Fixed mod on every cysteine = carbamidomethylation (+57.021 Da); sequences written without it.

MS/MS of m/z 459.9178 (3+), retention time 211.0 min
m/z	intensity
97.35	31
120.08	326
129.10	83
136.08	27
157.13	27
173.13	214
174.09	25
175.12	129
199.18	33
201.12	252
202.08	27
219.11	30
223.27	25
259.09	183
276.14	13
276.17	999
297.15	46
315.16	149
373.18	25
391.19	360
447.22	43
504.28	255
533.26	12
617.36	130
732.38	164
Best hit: NSIFALDLIDTR
Conf.: uncertain
Close rivals: NSIFALDIIDTR (uncertain)
The sequence fits with Ile and with Leu.
Precursor neutral mass: 1376.732 Da
Peaks accounted for (top candidate): imm. F at 120.08, int. SI-CO at 173.13, a2+ at 174.09, y1+ at 175.12, int. SI at 201.12, b2+ at 202.08, int. FA at 219.11, y2+ at 276.17, b3-H2O+ at 297.15, b3+ at 315.16, y3-H2O+ at 373.18, y3+ at 391.19, int. FALD at 447.22, y4+ at 504.28, b5+ at 533.26, y5+ at 617.36, y6+ at 732.38

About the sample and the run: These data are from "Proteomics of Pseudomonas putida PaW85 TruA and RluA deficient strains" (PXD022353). Sample: Pseudomonas putida KT2440. Digestion enzyme: trypsin. Acquired on LTQ Orbitrap XL.